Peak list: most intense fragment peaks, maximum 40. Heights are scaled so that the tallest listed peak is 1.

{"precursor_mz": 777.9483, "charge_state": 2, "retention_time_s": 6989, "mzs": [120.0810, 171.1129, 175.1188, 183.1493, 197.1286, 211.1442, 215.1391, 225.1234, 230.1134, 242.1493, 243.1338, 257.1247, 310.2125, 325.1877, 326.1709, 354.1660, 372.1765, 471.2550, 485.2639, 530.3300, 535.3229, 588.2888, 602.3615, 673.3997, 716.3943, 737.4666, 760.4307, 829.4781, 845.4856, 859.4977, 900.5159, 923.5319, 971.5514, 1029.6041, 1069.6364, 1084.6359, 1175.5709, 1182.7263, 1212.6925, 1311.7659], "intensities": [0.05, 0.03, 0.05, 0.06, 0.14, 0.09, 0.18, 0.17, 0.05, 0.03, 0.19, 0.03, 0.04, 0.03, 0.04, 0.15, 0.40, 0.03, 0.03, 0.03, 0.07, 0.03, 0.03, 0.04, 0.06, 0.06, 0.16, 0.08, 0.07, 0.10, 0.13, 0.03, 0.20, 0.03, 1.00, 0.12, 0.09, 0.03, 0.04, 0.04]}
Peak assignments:
175.1188 → y1+
183.1493 → IP-CO internal
211.1442 → IP internal
215.1391 → a2+
225.1234 → b2-H2O+
230.1134 → SAA internal
243.1338 → b2+
310.2125 → PLV internal
354.1660 → b3-H2O+
372.1765 → b3+
485.2639 → b4+
535.3229 → y11++
602.3615 → y6+
673.3997 → y7+
760.4307 → y8+
859.4977 → y9+
1069.6364 → y11+
1182.7263 → y12+
1311.7659 → y13+
Peptide: EIEIPLVSAALAATR picked at isotope +1 - 90%
Mods: none
Explained intensity: 68%
Precursor neutral mass: 1553.882 Da (M+1 peak)
Order taken from the database: E1-I2, P5-L6, A10-T14

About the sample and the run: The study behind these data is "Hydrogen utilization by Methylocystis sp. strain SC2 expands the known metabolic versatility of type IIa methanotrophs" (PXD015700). The sample originates from Methylocystis hydrogenophila. Experimental condition: strain: SC2; material: cells. Peptides were generated by digestion with trypsin. The measurements were made on Q Exactive.